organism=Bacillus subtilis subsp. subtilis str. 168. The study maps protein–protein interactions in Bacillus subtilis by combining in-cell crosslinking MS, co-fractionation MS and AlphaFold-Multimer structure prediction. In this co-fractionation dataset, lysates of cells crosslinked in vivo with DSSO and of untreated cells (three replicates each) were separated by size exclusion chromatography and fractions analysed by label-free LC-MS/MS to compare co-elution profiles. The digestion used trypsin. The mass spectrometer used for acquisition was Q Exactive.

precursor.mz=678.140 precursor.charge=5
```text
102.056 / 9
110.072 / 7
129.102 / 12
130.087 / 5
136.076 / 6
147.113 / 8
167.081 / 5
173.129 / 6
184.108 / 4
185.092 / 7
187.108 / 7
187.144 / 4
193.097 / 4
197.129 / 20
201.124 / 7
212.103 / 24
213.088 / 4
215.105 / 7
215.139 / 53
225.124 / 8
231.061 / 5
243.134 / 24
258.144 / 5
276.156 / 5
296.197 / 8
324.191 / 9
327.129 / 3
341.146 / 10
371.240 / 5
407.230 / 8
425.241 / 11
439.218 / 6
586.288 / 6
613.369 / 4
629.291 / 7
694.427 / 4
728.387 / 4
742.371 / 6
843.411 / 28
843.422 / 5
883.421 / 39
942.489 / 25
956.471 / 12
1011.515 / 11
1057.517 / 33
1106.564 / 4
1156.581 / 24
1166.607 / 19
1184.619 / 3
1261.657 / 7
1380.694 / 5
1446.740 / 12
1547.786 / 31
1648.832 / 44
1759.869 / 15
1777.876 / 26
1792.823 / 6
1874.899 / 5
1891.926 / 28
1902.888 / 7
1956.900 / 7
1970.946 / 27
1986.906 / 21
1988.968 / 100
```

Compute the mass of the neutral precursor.
3385.664 Da [(m/z − 1.00728) × 5].

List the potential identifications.
ELVTLRLEDDVDPNETTGQHLKPAEFYEK (prob. 99%)

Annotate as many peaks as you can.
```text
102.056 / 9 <a1+>
110.072 / 7 <imm(H)>
129.102 / 12 <y1-H2O+>
130.087 / 5 <y1-NH3+>
136.076 / 6 <imm(Y)>
147.113 / 8 <y1+>
167.081 / 5 <?>
173.129 / 6 <int(VT-CO)>
184.108 / 4 <int(PN-CO)>
185.092 / 7 <int(DP-CO)>
187.108 / 7 <int(DV-CO)>
187.144 / 4 <?>
193.097 / 4 <?>
197.129 / 20 <?>
201.124 / 7 <int(VT)>
212.103 / 24 <int(PN)>
213.088 / 4 <int(DP)>
215.105 / 7 <int(DV)>
215.139 / 53 <a2+>
225.124 / 8 <b2-H2O+>
231.061 / 5 <int(DD)>
243.134 / 24 <b2+>
258.144 / 5 <y2-H2O+>
276.156 / 5 <y2+>
296.197 / 8 <?>
324.191 / 9 <b3-H2O+>
327.129 / 3 <int(DPN)>
341.146 / 10 <int(PNE)>
371.240 / 5 <int(TLR)>
407.230 / 8 <?>
425.241 / 11 <b4-H2O+>
439.218 / 6 <y3+>
586.288 / 6 <y4+>
613.369 / 4 <?>
629.291 / 7 <?>
694.427 / 4 <b6-H2O+>
728.387 / 4 <?>
742.371 / 6 <?>
843.411 / 28 <?>
843.422 / 5 <?>
883.421 / 39 <y7+>
942.489 / 25 <?>
956.471 / 12 <?>
1011.515 / 11 <y8+>
1057.517 / 33 <?>
1106.564 / 4 <?>
1156.581 / 24 <?>
1166.607 / 19 <b10-H2O+>
1184.619 / 3 <b10+>
1261.657 / 7 <y10+>
1380.694 / 5 <b12-H2O+>
1446.740 / 12 <y12+>
1547.786 / 31 <y13+>
1648.832 / 44 <y14+>
1759.869 / 15 <y15-H2O+>
1777.876 / 26 <y15+>
1792.823 / 6 <?>
1874.899 / 5 <y16-NH3+>
1891.926 / 28 <y16+>
1902.888 / 7 <?>
1956.900 / 7 <?>
1970.946 / 27 <y17-H2O+>
1986.906 / 21 <?>
1988.968 / 100 <y17+>
```